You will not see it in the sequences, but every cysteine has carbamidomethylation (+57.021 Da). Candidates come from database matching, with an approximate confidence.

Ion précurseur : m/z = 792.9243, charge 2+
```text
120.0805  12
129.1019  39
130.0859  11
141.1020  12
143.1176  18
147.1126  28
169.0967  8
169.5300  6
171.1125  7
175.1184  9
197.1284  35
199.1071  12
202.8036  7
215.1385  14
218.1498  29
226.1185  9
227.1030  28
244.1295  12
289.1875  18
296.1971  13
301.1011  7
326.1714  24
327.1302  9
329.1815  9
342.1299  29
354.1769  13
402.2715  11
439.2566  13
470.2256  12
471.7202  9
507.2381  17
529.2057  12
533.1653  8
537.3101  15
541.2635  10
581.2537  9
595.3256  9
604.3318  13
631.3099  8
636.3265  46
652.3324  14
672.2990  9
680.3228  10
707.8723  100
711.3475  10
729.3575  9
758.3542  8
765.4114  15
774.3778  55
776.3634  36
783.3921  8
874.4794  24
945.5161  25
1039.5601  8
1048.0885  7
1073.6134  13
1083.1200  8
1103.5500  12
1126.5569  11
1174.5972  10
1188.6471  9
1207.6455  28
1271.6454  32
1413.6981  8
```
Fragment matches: 147.1126 [y1 +K] | 218.1498 [y2 +A] | 289.1875 [y3 +A] | 402.2715 [y4 +I] | 874.4794 [y9] | 945.5161 [y10 +A] | 1073.6134 [y11 +K] | 537.3101 [y11^2] | 1188.6471 [y12 +D] | 707.8723 [y14^2 +PE] | 171.1125 [b2 +GI] | 129.1019 [y1-H2O] | 130.0859 [y1-NH3] | 143.1176 [a2] | 342.1299 [int. PED] | 470.2256 [int. PEDK] | 541.2635 [int. PEDKA] | 672.2990 [int. PEDKAM]
Proposed sequence: GIPEDKAMQAAAIAAK
Assignment confidence: very strong
Chemical formula: C68H117N19O22S
Calculated monoisotopic mass: 1583.8341 Da
Cleavages seen: 9 of 15
Order not shown by the fragments: G1-I2, P3-E4, M8-A12

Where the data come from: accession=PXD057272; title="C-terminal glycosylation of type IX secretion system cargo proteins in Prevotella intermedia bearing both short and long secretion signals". Species of origin: Prevotella intermedia ATCC 25611 = DSM 20706. Proteolysis was carried out with trypsin. MS instrument: Orbitrap Fusion Lumos.